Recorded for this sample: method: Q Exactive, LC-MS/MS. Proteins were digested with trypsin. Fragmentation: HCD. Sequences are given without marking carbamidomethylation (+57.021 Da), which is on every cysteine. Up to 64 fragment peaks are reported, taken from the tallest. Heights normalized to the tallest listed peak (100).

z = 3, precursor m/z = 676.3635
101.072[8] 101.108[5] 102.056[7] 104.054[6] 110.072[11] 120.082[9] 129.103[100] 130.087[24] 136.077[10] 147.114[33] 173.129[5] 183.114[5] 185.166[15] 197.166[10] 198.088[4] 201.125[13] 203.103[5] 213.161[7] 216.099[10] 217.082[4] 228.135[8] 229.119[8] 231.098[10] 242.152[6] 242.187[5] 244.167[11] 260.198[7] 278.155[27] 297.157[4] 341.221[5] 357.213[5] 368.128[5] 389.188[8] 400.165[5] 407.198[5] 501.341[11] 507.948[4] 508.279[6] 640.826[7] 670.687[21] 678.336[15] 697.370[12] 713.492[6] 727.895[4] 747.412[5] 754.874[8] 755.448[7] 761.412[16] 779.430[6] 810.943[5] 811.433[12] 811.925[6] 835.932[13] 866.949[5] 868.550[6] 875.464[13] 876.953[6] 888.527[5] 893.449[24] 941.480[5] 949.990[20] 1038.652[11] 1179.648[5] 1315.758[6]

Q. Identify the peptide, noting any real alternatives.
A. KLDSELTARHELQVEMK (0.99)

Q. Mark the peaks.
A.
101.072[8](Imm-Q) 101.108[5](a1) 102.056[7](Imm-E) 104.054[6](Imm-M) 110.072[11](Imm-H) 120.082[9](unassigned) 129.103[100](y1-H2O) 130.087[24](y1-NH3) 136.077[10](unassigned) 147.114[33](y1) 173.129[5](unassigned) 183.114[5](unassigned) 185.166[15](unassigned) 197.166[10](unassigned) 198.088[4](unassigned) 201.125[13](internal LD-CO) 203.103[5](unassigned) 213.161[7](unassigned) 216.099[10](unassigned) 217.082[4](internal SE) 228.135[8](internal QV) 229.119[8](internal LD) 231.098[10](unassigned) 242.152[6](internal LQ) 242.187[5](b2) 244.167[11](unassigned) 260.198[7](unassigned) 278.155[27](y2) 297.157[4](unassigned) 341.221[5](internal LQV) 357.213[5](b3) 368.128[5](unassigned) 389.188[8](y3-H2O) 400.165[5](unassigned) 407.198[5](y3) 501.341[11](unassigned) 507.948[4](unassigned) 508.279[6](unassigned) 640.826[7](unassigned) 670.687[21](parent-NH3+++) 678.336[15](unassigned) 697.370[12](b12++) 713.492[6](unassigned) 727.895[4](y12++) 747.412[5](y6) 754.874[8](unassigned) 755.448[7](unassigned) 761.412[16](b13++) 779.430[6](unassigned) 810.943[5](b14++) 811.433[12](unassigned) 811.925[6](unassigned) 835.932[13](y14++) 866.949[5](b15-NH3++) 868.550[6](unassigned) 875.464[13](b15++) 876.953[6](unassigned) 888.527[5](unassigned) 893.449[24](y15++) 941.480[5](y16-NH3++) 949.990[20](y16++) 1038.652[11](unassigned) 1179.648[5](unassigned) 1315.758[6](unassigned)

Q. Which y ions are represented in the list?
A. y1, y2, y3, y6, y12, y14, y15 and y16.

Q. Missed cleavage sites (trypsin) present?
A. 2; cleavage was missed after K1 and R9.